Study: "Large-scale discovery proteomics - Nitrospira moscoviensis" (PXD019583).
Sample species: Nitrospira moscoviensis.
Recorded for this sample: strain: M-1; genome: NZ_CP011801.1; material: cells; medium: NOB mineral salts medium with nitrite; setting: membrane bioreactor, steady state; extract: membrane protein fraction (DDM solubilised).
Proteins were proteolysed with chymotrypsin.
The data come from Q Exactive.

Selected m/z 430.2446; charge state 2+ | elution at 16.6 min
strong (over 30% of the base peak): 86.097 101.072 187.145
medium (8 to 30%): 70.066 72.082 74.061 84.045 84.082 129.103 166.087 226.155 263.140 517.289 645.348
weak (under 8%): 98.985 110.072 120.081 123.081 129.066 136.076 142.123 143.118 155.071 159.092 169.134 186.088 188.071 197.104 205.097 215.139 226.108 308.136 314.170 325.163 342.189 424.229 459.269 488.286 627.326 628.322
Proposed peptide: TLQGRVW
Estimated confidence: 95%
Alternative assignments: none
Modifications: none
Molecular formula: C39H62N12O10
Calculated monoisotopic mass: 858.4712 Da
Precursor mass error: +4.0 ppm
Share of listed intensity explained: 63%
Backbone bonds with an ion: 3 of 6
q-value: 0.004
From protein: Uncharacterized protein (NITMOv2_4476, A0A0K2GIT2)
Location: 52-58
Taxon: Nitrospira moscoviensis
Peak assignments: 72.08 (V immonium) | 74.06 (a1) | 84.05 (Q-NH3 immonium) | 86.10 (L/I immonium) | 101.07 (Q immonium) | 159.09 (W immonium) | 186.09 (internal-QG) | 187.15 (a2) | 205.10 (y1) | 215.14 (b2) | 342.19 (internal-QGR) | 517.29 (y4) | 628.32 (y5-NH3) | 645.35 (y5)